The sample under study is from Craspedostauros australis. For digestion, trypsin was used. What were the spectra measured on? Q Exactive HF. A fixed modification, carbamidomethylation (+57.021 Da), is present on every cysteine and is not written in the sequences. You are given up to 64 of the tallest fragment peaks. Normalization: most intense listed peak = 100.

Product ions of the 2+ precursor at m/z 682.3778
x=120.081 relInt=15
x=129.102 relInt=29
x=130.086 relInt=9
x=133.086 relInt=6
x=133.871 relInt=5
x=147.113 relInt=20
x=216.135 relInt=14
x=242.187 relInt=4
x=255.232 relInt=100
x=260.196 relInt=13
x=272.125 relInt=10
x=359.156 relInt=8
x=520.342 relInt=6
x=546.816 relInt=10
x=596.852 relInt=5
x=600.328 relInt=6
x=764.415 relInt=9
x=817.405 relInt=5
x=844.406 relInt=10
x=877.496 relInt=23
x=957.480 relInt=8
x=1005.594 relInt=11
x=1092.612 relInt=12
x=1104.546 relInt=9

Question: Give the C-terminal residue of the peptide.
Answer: K, lysine.

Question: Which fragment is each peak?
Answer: imm F at 120.081; y_1-H2O+ at 129.102; y_1-NH3+ at 130.086; y_1+ at 147.113; int. SK at 216.135; y_2-H2O+ at 242.187; y_2+ at 260.196; b_3+ at 272.125; b_4+ at 359.156; y_4+ at 520.342; y_9++ at 546.816; b_6+ at 600.328; y_6+ at 764.415; b_8+ at 844.406; y_7+ at 877.496; b_9+ at 957.480; y_8+ at 1005.594; y_9+ at 1092.612; b_10+ at 1104.546

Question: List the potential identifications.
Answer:
#1 GDVSKLEDLFLK | 0.99